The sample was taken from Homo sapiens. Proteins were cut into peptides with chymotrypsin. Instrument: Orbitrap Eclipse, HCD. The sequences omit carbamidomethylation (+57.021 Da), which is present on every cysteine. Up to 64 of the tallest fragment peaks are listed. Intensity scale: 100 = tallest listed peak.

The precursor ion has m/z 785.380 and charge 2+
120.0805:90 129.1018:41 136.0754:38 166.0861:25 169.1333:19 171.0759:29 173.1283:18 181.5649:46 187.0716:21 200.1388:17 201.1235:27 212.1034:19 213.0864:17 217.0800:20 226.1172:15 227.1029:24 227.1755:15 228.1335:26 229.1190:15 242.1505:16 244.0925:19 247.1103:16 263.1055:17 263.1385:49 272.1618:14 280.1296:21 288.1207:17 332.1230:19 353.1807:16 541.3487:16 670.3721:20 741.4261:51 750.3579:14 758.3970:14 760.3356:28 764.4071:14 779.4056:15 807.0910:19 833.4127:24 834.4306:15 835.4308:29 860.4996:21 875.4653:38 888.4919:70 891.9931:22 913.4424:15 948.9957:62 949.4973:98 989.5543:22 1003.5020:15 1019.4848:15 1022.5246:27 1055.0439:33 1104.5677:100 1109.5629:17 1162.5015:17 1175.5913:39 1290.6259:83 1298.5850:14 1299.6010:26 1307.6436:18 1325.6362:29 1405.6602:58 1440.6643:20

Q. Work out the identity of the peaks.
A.
1104.5677 b10
120.0805 imm. F
1290.6259 b12
888.4919 b8
741.4261 b7
1175.5913 b11
166.0861 y1
989.5543 b9
280.1296 y2
860.4996 a8
263.1055 y2-NH3
288.1207 internal TDA
541.3487 b5
272.1618 b3
1298.5850 y11

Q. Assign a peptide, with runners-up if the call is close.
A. TGILREAFTDADNF (near certain)